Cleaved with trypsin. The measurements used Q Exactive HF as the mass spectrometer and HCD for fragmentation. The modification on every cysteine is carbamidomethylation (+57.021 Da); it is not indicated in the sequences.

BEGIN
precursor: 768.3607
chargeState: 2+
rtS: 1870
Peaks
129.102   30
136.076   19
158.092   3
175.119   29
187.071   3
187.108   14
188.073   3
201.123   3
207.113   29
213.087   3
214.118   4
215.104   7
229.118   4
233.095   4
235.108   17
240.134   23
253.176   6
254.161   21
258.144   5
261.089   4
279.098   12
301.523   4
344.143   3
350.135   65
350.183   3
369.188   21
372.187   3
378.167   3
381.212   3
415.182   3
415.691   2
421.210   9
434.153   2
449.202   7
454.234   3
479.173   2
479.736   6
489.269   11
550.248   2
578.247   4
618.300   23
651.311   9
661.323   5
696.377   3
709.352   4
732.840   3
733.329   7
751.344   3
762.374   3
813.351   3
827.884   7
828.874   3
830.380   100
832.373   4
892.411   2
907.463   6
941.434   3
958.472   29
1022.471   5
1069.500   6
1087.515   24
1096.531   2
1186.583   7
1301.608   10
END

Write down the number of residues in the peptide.
12 residues.

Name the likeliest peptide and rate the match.
AYDVEKPDEQWR, probability 99%

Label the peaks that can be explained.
{"136.076": "Imm-Y", "158.092": "y1-NH3", "175.119": "y1", "187.108": "internal DV-CO", "201.123": "internal VE-CO", "207.113": "a2", "213.087": "internal PD", "215.104": "internal DV", "229.118": "internal VE", "235.108": "b2", "240.134": "internal EK-H2O", "258.144": "internal EK", "279.098": "internal YD", "344.143": "internal DVE", "350.135": "b3", "378.167": "internal YDV", "415.691": "y6(2+)", "421.210": "a4", "449.202": "b4", "479.736": "y7(2+)", "550.248": "a5", "578.247": "b5", "618.300": "y4", "651.311": "y10(2+)", "732.840": "y11(2+)", "733.329": "y5", "813.351": "y6-NH3", "830.380": "y6", "958.472": "y7", "1069.500": "y8-H2O", "1087.515": "y8", "1186.583": "y9", "1301.608": "y10"}